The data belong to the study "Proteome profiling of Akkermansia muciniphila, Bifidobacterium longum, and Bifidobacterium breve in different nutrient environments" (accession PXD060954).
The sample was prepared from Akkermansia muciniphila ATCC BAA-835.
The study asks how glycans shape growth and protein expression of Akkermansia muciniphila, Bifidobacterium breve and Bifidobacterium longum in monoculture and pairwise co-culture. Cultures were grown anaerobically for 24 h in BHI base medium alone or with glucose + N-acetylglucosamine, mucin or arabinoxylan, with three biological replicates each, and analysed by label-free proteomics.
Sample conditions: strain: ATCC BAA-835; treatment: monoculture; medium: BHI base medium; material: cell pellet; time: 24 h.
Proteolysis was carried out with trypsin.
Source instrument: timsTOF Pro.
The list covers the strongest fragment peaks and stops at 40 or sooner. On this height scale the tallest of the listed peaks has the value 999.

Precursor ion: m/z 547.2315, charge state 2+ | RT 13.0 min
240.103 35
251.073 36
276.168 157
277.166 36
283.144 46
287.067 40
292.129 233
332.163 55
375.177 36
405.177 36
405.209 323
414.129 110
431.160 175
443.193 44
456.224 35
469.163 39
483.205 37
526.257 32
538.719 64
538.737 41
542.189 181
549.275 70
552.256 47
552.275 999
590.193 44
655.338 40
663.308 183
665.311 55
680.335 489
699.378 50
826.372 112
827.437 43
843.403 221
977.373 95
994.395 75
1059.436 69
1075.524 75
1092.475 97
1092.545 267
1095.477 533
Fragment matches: 251.073 b2, 276.168 y2, 292.129 internal YQ, 332.163 y5-NH3++, 405.177 internal QFE, 405.209 y3, 414.129 b3, 538.719 precursor-NH3++, 542.189 b4, 552.275 y4, 590.193 internal C(+47.98)YQF, 663.308 y5-NH3, 680.335 y5, 826.372 y6-NH3, 843.403 y6, 977.373 y7-NH3, 994.395 y7
ID: VC(+47.98)YQFETR
Certainty: 90%
Mods: trioxidation on C2; Molecular formula: C46H68N12O17S; Theoretical neutral mass: 1092.4546 Da; Error: -5.6 ppm; Matched intensity: 64%; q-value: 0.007; Protein match: Outer membrane autotransporter barrel domain protein (Amuc_0687, B2UPY9); Taxon: Akkermansia muciniphila